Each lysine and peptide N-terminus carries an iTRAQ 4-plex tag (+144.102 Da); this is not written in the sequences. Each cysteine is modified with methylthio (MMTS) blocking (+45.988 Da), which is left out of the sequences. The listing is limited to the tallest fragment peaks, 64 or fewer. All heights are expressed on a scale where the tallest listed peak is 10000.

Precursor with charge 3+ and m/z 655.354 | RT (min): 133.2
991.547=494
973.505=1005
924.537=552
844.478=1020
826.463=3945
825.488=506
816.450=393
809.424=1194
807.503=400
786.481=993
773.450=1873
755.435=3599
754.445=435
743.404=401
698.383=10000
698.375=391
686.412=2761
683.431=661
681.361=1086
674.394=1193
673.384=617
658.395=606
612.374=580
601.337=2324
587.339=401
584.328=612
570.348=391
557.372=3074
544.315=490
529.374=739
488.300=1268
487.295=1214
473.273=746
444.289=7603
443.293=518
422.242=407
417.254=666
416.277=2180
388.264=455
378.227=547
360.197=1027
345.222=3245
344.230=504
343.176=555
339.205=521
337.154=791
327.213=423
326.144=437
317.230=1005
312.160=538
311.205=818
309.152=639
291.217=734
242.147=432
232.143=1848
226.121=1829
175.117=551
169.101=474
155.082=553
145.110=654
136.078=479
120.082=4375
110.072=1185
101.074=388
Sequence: SIVLESAFFQPGAIQGR
Assignment confidence: secure, 99%
Mods: only the fixed ones
Formula: C87[13C]3H142N23[15N]O25
Share of listed intensity explained: 67%
Bonds covered: 14 of 16
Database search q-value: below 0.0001
Precursor neutral mass: 1963.040 Da
Order not fixed by the main ion series: F9-Q10, Q15-G16
Peak labels:
991.547=494 b8
973.505=1005 y9
924.537=552 ?
844.478=1020 b7
826.463=3945 b7-H2O
825.488=506 ?
816.450=393 ?
809.424=1194 y8-NH3
807.503=400 ?
786.481=993 ?
773.450=1873 b6
755.435=3599 b6-H2O
754.445=435 ?
743.404=401 ?
698.383=10000 y7
698.375=391 ?
686.412=2761 b5
683.431=661 ?
681.361=1086 y7-NH3
674.394=1193 ?
673.384=617 ?
658.395=606 ?
612.374=580 ?
601.337=2324 y6
587.339=401 ?
584.328=612 ?
570.348=391 ?
557.372=3074 b4
544.315=490 y5
529.374=739 a4
488.300=1268 ?
487.295=1214 ?
473.273=746 y4
444.289=7603 b3
443.293=518 ?
422.242=407 ?
417.254=666 ?
416.277=2180 ?
388.264=455 ?
378.227=547 ?
360.197=1027 y3
345.222=3245 b2
344.230=504 ?
343.176=555 y3-NH3
339.205=521 ?
337.154=791 ?
327.213=423 b2-H2O
326.144=437 ?
317.230=1005 a2
312.160=538 ?
311.205=818 ?
309.152=639 ?
291.217=734 ?
242.147=432 int. IQ
232.143=1848 b1
226.121=1829 ?
175.117=551 y1
169.101=474 ?
155.082=553 ?
145.110=654 ?
136.078=479 ?
120.082=4375 imm(F)
110.072=1185 ?
101.074=388 ?

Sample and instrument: The sample was sourced from Acidithiobacillus ferrooxidans ATCC 53993. Experimental condition: strain: ATCC 53993; material: cells; itraq mix: control (114), adapted to 100 mM CdSO4 (115), 60 min shock in 75 mM CdSO4 (116). enzyme=trypsin. For these measurements the instrument was TripleTOF 5600.